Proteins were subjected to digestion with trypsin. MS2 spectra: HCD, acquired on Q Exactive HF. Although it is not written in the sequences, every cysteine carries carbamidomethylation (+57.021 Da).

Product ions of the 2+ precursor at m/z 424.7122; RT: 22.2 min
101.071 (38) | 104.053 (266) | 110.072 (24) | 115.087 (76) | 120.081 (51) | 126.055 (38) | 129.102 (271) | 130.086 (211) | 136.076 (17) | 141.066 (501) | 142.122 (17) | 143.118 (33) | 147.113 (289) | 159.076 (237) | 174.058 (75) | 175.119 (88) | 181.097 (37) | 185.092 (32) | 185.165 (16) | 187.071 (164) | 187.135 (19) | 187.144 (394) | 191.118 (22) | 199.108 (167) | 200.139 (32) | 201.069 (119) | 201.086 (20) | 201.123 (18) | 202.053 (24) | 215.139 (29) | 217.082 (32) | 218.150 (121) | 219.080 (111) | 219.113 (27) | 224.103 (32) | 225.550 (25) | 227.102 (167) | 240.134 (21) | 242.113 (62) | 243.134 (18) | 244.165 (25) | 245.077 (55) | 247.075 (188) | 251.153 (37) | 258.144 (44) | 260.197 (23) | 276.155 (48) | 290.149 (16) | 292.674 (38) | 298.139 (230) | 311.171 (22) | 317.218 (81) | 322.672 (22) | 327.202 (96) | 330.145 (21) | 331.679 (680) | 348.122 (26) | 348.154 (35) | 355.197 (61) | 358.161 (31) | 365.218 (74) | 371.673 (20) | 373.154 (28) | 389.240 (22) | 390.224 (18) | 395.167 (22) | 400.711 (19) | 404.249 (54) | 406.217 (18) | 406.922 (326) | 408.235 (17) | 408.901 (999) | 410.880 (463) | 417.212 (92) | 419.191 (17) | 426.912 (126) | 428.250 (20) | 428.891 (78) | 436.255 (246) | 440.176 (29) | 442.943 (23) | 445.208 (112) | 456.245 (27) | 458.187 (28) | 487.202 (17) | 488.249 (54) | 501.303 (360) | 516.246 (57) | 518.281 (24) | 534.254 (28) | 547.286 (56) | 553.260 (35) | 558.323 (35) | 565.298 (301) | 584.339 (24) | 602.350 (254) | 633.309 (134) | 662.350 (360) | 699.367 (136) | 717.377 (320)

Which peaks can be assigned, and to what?
147.113 y1, 260.197 y2, 317.218 y3, 404.249 y4, 501.303 y5, 251.153 y5 2+, 602.350 y6, 717.377 y7, 247.075 b2, 348.122 b3, 129.102 y1-H2O, 130.086 y1-NH3, 584.339 y6-H2O, 292.674 y6-H2O 2+, 699.367 y7-H2O, 219.080 a2, 224.103 internal-PSG-H2O, 240.134 internal-SGI-H2O, 242.113 internal-PSG, 258.144 internal-SGI, 355.197 internal-PSGI, 104.053 immonium M

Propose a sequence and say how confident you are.
MDTPSGIK
Certainty: near certain, 99%